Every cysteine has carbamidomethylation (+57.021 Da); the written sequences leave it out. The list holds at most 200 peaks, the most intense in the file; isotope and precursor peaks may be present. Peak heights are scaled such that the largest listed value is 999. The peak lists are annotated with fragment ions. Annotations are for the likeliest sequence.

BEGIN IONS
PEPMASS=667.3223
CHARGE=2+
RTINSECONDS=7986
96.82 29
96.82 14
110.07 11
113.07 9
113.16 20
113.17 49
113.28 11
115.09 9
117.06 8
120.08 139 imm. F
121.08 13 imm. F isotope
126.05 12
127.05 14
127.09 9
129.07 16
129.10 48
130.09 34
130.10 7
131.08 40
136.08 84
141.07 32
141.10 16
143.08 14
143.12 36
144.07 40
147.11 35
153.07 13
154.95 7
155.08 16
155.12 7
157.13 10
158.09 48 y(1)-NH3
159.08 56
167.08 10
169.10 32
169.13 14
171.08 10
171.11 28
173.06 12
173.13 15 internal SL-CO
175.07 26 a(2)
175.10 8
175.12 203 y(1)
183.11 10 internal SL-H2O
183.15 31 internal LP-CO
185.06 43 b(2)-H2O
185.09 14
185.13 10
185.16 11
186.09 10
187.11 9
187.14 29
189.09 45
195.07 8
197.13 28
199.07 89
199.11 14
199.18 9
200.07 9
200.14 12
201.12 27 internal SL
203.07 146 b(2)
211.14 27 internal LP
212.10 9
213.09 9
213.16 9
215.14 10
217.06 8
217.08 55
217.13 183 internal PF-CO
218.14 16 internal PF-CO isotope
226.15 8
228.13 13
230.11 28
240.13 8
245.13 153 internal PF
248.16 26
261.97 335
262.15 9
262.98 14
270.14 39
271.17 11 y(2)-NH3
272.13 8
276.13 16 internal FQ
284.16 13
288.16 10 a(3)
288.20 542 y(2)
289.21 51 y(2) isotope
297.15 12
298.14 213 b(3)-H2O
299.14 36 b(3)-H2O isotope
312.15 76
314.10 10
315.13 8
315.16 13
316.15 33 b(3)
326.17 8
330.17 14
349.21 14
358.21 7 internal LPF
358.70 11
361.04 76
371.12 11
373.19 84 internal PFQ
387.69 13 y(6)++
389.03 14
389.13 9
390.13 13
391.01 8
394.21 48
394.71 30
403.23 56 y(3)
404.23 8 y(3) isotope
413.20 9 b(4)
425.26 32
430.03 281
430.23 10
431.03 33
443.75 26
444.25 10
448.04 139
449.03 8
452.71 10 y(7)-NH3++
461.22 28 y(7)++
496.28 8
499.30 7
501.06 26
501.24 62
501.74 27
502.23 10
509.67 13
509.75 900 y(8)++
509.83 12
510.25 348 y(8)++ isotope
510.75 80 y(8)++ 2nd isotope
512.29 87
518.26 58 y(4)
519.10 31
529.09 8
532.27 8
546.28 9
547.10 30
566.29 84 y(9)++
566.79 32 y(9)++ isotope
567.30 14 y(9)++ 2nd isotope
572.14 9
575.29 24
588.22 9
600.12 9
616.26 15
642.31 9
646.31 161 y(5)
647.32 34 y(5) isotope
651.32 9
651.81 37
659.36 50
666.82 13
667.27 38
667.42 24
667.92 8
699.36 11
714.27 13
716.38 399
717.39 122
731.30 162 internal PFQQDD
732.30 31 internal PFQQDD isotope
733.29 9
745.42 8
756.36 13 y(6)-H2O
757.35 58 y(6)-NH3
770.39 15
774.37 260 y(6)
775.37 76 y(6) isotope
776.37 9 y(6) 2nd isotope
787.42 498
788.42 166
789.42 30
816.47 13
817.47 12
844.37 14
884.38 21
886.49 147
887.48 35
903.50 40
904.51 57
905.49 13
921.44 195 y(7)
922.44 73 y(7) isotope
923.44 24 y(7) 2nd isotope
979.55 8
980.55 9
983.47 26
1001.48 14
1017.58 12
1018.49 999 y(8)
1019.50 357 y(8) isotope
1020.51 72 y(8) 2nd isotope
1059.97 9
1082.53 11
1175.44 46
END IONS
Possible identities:
* DSLPFQQDDIR	0.99
Formula: C57H88N16O21
Calculated mass: 1332.6310 Da
Residues whose order the peaks leave open: D1-S2

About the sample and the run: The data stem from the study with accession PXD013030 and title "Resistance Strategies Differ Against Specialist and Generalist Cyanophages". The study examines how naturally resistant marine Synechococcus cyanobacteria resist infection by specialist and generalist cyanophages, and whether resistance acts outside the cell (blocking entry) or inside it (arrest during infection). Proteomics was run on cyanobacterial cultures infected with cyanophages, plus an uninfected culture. Conditions of this sample: organism: Synechococcus; treatment: uninfected. The enzyme used for digestion was trypsin. MS/MS on Q Exactive, fragmentation by HCD.